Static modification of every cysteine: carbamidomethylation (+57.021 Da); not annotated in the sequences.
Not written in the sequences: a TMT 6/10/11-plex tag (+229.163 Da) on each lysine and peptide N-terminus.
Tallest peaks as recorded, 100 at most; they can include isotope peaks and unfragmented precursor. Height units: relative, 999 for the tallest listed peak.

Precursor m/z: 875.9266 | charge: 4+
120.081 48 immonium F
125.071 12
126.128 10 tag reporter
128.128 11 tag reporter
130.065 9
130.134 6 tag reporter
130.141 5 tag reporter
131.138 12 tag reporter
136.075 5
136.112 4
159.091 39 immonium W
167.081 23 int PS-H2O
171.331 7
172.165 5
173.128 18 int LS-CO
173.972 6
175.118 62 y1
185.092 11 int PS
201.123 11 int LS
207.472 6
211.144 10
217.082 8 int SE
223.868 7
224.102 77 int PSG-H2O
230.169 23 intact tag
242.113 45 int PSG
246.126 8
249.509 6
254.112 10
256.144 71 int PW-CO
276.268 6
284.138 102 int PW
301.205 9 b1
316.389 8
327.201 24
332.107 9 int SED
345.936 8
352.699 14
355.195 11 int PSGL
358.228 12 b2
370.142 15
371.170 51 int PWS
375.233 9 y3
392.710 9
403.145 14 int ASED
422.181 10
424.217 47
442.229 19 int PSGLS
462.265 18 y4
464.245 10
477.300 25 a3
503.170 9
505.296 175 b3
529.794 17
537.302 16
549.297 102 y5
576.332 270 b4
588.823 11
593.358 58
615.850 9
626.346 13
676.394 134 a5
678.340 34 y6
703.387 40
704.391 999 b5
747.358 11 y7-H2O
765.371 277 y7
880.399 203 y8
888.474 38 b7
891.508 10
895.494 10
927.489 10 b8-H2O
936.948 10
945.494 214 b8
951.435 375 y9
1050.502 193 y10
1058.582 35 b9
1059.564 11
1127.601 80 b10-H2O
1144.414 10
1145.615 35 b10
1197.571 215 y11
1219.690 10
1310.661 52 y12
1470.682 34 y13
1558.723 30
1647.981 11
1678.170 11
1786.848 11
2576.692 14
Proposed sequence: AGFAQPSGLSLASEDPWSCLFVADSESSTVR
Posterior probability: 99%
Modifications: only the fixed ones | Calculated monoisotopic mass: 3499.6769 Da | Share of listed intensity explained: 88% | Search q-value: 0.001 | From protein: NHL repeat-containing protein 2 (NHLRC2, Q8NBF2) | Organism: Homo sapiens

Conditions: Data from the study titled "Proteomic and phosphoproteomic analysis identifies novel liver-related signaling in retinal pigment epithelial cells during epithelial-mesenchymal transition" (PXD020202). Sample from Homo sapiens. Experimental condition: strain: hiPSC-derived retinal pigment epithelium (from IMR-90 fibroblast iPSCs); material: cells. Proteins were cut into peptides with trypsin. Source instrument: Q Exactive. Peaks come from MaxQuant's processed lists, in which most multiply charged fragments are given as 1+.